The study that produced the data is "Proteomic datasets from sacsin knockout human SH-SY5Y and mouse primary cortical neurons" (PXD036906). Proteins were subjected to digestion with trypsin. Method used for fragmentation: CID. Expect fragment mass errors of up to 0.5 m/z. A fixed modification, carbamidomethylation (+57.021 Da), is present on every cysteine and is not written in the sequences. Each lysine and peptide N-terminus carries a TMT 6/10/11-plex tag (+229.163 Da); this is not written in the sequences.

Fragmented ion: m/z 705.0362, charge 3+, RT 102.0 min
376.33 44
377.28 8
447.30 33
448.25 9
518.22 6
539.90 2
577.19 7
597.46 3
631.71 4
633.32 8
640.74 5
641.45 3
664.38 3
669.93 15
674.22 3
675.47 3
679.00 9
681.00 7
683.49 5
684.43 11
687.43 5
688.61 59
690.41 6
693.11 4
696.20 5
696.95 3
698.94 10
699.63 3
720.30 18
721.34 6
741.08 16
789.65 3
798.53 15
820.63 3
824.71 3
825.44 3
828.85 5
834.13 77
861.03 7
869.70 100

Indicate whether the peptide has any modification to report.
No, nothing to report.

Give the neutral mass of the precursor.
M = (m/z − 1.00728) × 3 = 2112.087 Da.

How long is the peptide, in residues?
The peptide has 16 residues.

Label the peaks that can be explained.
  376.33 y_1
  377.28 y_1 M+1
  447.30 y_2
  448.25 y_2 M+1
  539.90 b_8^2
  577.19 b_3
  633.32 y_4
  664.38 b_4
  698.94 p-H2O^3
  720.30 y_5
  741.08 b_12^2
  798.53 b_13^2
  834.13 b_14^2
  869.70 b_15^2

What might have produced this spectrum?
1. YALSGGNWDSISDAAK - 99%

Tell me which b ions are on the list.
b3, b4, b8, b12, b13, b14 and b15.

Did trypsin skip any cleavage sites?
No site was missed.

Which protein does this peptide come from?
Ribosomal protein S6 kinase alpha-2 (Rps6ka2, Q9WUT3), residues 631 to 646 (other genes whose proteins hold it: 1).